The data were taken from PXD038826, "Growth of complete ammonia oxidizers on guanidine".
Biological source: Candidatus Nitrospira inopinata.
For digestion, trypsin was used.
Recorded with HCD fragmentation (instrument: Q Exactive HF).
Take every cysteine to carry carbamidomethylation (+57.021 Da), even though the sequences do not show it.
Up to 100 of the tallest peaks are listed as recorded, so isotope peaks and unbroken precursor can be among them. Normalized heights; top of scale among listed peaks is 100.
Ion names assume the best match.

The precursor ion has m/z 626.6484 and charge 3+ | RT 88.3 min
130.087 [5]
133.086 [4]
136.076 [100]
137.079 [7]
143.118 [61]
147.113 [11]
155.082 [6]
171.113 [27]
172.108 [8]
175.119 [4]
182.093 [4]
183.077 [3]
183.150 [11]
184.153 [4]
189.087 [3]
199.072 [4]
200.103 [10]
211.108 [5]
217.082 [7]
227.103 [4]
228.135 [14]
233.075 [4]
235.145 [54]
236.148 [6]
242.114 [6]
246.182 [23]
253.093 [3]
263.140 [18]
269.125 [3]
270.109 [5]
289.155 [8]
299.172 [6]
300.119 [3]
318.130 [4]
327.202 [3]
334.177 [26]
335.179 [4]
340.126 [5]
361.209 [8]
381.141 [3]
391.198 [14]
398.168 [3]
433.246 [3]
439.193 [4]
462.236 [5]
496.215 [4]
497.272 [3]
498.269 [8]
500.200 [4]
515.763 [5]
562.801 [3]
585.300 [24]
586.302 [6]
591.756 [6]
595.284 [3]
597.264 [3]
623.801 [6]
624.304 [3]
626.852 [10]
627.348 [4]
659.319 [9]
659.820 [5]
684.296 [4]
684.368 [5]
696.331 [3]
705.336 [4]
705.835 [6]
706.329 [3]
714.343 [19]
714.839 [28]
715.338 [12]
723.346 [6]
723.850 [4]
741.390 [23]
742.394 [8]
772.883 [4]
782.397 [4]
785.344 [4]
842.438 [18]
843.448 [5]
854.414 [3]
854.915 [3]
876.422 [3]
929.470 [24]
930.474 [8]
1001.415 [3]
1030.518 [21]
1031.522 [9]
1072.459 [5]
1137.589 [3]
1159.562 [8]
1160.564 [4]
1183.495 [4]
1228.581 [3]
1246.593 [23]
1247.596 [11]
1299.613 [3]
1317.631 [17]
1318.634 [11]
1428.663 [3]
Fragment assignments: 130.087 y1-NH3 | 136.076 imm. Y | 137.079 imm. Y isotope | 143.118 a2 | 147.113 y1 | 171.113 b2 | 172.108 internal QA-CO | 189.087 internal TS | 199.072 internal SE-H2O | 200.103 internal QA | 217.082 internal SE | 228.135 internal VQ | 235.145 internal VY-CO | 236.148 internal VY-CO isotope | 246.182 y2 | 253.093 internal HD | 263.140 internal VY | 299.172 internal VQA | 300.119 internal SET-H2O | 318.130 internal SET | 334.177 b3 | 335.179 b3 isotope | 340.126 internal SHD | 361.209 y3 | 391.198 internal YVQ | 433.246 b4 | 439.193 internal VSHD | 462.236 internal YVQA | 498.269 y4 | 515.763 y10²⁺ | 585.300 y5 | 586.302 y5 isotope | 623.801 y12²⁺ | 624.304 y12²⁺ isotope | 659.319 y13²⁺ | 659.820 y13²⁺ isotope | 684.368 y6 | 714.343 y14-H2O²⁺ | 714.839 y14-NH3²⁺ | 715.338 y14-NH3²⁺ isotope | 723.346 y14²⁺ | 723.850 y14²⁺ isotope | 741.390 y7 | 742.394 y7 isotope | 772.883 y15²⁺ | 842.438 y8 | 843.448 y8 isotope | 854.414 y16²⁺ | 854.915 y16²⁺ isotope | 929.470 y9 | 930.474 y9 isotope | 1030.518 y10 | 1031.522 y10 isotope | 1159.562 y11 | 1160.564 y11 isotope | 1228.581 y12-H2O | 1246.593 y12 | 1247.596 y12 isotope | 1299.613 y13-H2O | 1317.631 y13 | 1318.634 y13 isotope | 1428.663 y14-NH3
ID: AVYVQASETSTGVSHDVK
Chance of being right: 99%
Modified residues: none; Elemental formula: C80H128N22O30; Monoisotopic mass: 1876.9167 Da; Species: Candidatus Nitrospira; Neutral mass: 1876.923 Da; Order not fixed by the main ion series: A1-V2